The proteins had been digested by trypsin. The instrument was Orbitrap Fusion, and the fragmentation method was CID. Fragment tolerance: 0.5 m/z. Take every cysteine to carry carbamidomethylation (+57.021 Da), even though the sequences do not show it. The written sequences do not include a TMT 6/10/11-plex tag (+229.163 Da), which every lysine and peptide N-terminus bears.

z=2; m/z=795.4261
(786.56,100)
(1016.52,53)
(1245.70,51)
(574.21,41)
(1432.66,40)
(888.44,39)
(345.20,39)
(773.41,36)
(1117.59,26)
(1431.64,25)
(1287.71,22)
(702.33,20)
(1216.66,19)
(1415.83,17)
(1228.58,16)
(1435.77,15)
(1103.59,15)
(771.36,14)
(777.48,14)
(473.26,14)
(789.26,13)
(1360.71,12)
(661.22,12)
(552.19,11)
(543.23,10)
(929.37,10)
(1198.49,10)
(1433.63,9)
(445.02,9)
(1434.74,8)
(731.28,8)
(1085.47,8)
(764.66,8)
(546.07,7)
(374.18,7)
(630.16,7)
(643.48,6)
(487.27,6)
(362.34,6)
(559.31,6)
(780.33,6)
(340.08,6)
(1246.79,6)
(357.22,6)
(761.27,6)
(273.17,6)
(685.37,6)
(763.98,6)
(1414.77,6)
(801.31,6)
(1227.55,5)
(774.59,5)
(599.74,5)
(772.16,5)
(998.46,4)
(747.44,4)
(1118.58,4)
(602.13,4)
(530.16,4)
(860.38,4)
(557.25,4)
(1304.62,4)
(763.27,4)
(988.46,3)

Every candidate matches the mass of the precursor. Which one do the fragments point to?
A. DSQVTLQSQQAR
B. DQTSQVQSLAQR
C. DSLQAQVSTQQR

DQTSQVQSLAQR (B).

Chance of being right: 99%
Ion assignments:
mz,ion
345.20,b1
357.22,y3-NH3
374.18,y3
473.26,b2
487.27,y4
559.31,y10^2
574.21,b3 or y5
661.22,b4
685.37,y6-NH3
702.33,y6
771.36,b5-H2O
786.56,parent-H2O^2
789.26,b5
801.31,y7
860.38,a6
888.44,b6
929.37,y8
988.46,a7
1016.52,y9
1085.47,b8-H2O
1103.59,b8
1117.59,y10
1118.58,y10 iso1
1216.66,b9
1227.55,y11-H2O
1228.58,y11-NH3
1245.70,y11
1246.79,y11 iso1
1287.71,b10
1415.83,b11